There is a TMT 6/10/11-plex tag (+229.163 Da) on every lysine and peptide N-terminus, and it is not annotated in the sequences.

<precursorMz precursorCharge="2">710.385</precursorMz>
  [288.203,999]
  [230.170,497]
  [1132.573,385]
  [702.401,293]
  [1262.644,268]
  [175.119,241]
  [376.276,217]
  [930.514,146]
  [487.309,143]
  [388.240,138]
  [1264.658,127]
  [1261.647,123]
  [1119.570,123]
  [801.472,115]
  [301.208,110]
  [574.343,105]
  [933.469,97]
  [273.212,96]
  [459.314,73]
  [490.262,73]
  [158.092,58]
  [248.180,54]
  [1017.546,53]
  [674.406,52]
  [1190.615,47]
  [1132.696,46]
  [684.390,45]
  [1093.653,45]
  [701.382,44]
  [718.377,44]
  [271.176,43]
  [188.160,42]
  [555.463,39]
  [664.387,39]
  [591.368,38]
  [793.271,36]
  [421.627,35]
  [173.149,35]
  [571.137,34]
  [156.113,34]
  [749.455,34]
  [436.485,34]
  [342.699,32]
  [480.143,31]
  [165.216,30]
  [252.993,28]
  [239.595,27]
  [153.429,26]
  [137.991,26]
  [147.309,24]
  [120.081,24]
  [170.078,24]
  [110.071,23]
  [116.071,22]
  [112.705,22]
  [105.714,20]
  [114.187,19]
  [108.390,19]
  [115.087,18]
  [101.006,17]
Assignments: y2 (288.203), intact tag (230.170), b9 (1132.573), b5 (702.401), y1 (175.119), b7 (930.514), b3 (487.309), b2 (388.240), y10 (1119.570), b6 (801.472), b1 (301.208), b4 (574.343), y8 (933.469), a1 (273.212), a3 (459.314), y4 (490.262), y1-NH3 (158.092), b8 (1017.546), a5 (674.406), b5-H2O (684.390), precursor-H2O^2 (701.382), y6 (718.377), y2-NH3 (271.176)
Assignment: ASVSQVESDLR - 99%
Share of listed intensity explained: 69%
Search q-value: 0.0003
Measured neutral mass: 1418.755 Da
Order not shown by the fragments: none

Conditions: The sample material stems from Canis lupus familiaris. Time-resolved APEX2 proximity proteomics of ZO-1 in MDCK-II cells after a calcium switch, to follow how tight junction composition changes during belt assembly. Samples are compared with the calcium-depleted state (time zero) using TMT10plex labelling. Conditions of this sample: strain: MDCK-II. The digestion used trypsin. Acquisition instrument: Orbitrap Fusion Lumos.